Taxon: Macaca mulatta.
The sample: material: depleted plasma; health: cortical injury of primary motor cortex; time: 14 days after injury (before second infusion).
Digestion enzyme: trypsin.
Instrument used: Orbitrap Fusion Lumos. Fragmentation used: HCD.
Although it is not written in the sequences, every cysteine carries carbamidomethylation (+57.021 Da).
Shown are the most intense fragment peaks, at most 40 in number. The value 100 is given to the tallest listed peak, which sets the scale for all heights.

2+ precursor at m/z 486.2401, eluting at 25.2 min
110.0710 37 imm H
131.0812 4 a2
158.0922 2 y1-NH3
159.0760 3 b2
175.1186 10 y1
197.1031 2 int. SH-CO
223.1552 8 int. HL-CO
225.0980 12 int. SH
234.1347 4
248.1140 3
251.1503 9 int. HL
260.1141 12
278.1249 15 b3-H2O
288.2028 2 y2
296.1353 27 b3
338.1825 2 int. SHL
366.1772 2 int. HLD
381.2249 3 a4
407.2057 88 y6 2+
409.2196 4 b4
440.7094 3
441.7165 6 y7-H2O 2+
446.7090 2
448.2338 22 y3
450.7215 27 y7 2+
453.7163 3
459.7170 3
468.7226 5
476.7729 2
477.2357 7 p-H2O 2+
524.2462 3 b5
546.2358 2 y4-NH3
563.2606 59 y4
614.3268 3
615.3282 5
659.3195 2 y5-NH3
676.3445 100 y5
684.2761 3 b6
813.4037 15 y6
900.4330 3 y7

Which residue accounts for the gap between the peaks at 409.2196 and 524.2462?
Measured gap 115.0266 versus residue mass 115.0269: a match to aspartate (D).

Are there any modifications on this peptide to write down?
No, none.

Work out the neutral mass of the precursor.
The expression (m/z − 1.00728) × 2 evaluates to 970.466 Da.

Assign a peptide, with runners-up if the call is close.
ASHLDCIR
Match confidence: 0.99